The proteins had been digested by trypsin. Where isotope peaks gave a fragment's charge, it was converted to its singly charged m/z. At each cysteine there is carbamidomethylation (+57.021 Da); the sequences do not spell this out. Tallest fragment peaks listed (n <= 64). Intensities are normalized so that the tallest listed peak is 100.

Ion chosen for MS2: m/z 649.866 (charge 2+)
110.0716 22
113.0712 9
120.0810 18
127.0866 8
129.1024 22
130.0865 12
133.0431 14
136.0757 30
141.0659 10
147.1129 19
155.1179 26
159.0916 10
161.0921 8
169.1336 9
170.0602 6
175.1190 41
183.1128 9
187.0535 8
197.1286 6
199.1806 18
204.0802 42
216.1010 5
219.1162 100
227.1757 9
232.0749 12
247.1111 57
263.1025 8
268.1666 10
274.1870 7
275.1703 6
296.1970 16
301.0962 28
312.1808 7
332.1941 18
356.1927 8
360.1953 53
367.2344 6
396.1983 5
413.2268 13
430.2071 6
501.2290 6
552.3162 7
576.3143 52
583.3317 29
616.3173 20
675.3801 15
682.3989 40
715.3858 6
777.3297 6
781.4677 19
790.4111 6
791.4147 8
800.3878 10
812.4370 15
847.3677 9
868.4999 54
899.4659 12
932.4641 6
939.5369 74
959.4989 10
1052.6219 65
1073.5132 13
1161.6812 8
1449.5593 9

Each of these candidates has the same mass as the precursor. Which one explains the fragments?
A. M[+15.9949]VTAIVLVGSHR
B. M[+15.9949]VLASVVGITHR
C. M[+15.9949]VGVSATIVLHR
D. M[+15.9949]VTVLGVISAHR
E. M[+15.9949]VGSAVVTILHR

B, namely M[+15.9949]VLASVVGITHR. b and y ions matched: 4 for A, 11 for B, 4 for C, 6 for D and 4 for E.

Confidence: 0.99
Marked peaks:
110.0716: immonium H
175.1190: y1
183.1128: b2-CH4SO
219.1162: a2
247.1111: b2
296.1970: b3-CH4SO
312.1808: y2
360.1953: b3
367.2344: b4-CH4SO
396.1983: y3-NH3
413.2268: y3
583.3317: y5
682.3989: y6
781.4677: y7
868.4999: y8
939.5369: y9
1052.6219: y10